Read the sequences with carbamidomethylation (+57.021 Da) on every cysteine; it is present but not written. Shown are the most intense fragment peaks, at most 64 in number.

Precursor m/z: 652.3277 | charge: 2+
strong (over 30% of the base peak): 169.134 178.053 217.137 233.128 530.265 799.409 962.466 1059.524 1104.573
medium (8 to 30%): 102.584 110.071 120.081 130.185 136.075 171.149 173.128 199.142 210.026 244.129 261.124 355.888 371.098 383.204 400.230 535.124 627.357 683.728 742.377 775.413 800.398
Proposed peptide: IMPYGDLNPGAR (prob. 99%)
Modified residues: none | Calculated monoisotopic mass: 1302.6391 Da | Precursor error: +1.4 ppm | Intensity explained: 60% | Backbone bonds with an ion: 6 of 11 | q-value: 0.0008 | Observed mass: 1302.641 Da | Order not fixed by the main ion series: I1-M2, L7-N8, P9-R12
Peak labels: 136.075 [Imm-Y] | 217.137 [a2] | 233.128 [int. PY-CO] | 261.124 [int. PY] | 383.204 [y4-NH3] | 400.230 [y4] | 530.265 [y10²⁺] | 627.357 [y6] | 742.377 [y7] | 799.409 [y8] | 962.466 [y9] | 1059.524 [y10]

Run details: The proteins were cleaved with trypsin. MS instrument: Q Exactive | fragmentation: HCD.